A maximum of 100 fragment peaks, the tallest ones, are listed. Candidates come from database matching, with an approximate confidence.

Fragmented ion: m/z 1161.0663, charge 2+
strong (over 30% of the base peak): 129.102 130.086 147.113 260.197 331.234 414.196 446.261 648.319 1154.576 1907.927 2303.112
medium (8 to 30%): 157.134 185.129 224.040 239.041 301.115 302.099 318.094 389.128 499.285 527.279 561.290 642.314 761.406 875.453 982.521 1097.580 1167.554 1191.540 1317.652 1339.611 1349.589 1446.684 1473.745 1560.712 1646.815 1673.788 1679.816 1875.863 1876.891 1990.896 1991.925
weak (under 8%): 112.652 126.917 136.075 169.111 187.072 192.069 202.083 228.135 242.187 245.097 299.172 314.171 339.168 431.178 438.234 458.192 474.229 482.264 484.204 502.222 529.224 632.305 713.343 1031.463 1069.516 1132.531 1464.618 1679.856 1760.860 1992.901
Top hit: IANDIDAIRGDYENLSDDALK, probability 0.99
Calculated mass: 2320.1183 Da
Precursor error: -0.1 ppm
Cleavages seen: 17 of 20
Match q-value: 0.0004
Protein: Protein translocase subunit SecA (secA, P28366)
Location: 22-42
Species: Bacillus subtilis
Fragment annotation: 129.102 = y1-18, 130.086 = y1-17, 136.075 = Y immonium, 147.113 = y1, 157.134 = a2, 185.129 = b2, 187.072 = internal DA, 228.135 = internal NL, 242.187 = y2-18, 260.197 = y2, 299.172 = b3, 301.115 = internal AND, 302.099 = internal DDA, 318.094 = internal SDD, 331.234 = y3, 389.128 = internal SDDA, 414.196 = b4, 431.178 = internal LSDD, 446.261 = y4, 499.285 = a5, 527.279 = b5, 561.290 = y5, 642.314 = b6, 648.319 = y6, 713.343 = b7, 761.406 = y7, 875.453 = y8, 982.521 = b9, 1031.463 = b19^2, 1154.576 = b11, 1167.554 = y10, 1317.652 = b12, 1339.611 = y12, 1446.684 = b13, 1560.712 = b14, 1673.788 = b15, 1679.816 = y15, 1760.860 = b16, 1875.863 = b17, 1907.927 = y17, 1990.896 = b18

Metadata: The sample comes from Bacillus subtilis subsp. subtilis str. 168. Conditions of this sample: strain: 168. Digestion of the proteins employed trypsin. Instrument for these spectra: Q Exactive.